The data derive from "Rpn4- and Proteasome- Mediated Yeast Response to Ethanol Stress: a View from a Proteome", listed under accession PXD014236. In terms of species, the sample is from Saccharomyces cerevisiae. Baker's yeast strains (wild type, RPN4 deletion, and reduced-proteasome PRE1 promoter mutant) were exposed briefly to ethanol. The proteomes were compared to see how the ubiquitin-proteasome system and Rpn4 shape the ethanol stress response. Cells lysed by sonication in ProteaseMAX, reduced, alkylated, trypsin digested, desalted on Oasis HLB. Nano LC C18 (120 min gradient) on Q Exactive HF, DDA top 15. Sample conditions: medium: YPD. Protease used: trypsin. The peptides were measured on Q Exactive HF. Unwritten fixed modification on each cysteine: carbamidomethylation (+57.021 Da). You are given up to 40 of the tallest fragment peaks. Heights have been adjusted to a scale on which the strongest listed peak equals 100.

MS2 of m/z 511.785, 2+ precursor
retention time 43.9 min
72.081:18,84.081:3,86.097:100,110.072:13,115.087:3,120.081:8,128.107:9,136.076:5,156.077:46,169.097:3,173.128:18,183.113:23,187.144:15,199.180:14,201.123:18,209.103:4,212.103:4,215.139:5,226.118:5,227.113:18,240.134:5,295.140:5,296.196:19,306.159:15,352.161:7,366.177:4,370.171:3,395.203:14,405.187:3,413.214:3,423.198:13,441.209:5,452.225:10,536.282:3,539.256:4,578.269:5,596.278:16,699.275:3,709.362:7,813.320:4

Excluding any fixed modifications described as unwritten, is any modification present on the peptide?
None.

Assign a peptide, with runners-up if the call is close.
1. VTIIGSGPAAH - 99%

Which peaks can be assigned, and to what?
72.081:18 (Imm-V),84.081:3 (n/a),86.097:100 (Imm-L/I),110.072:13 (Imm-H),115.087:3 (n/a),120.081:8 (n/a),128.107:9 (n/a),136.076:5 (n/a),156.077:46 (y1),169.097:3 (int. PA),173.128:18 (a2),183.113:23 (b2-18),187.144:15 (int. TI-28),199.180:14 (n/a),201.123:18 (b2),209.103:4 (y2-18),212.103:4 (n/a),215.139:5 (int. TI),226.118:5 (int. GPA),227.113:18 (y2),240.134:5 (int. PAA),295.140:5 (n/a),296.196:19 (b3-18),306.159:15 (n/a),352.161:7 (n/a),366.177:4 (n/a),370.171:3 (n/a),395.203:14 (y4),405.187:3 (n/a),413.214:3 (n/a),423.198:13 (n/a),441.209:5 (n/a),452.225:10 (y5),536.282:3 (n/a),539.256:4 (y6),578.269:5 (y7-18),596.278:16 (y7),699.275:3 (n/a),709.362:7 (y8),813.320:4 (n/a)

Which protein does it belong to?
Thioredoxin reductase 1 (TRR1, P29509), residues 6 to 16 (shared; other genes: 1).

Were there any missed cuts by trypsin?
No site was missed.

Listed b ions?
b2.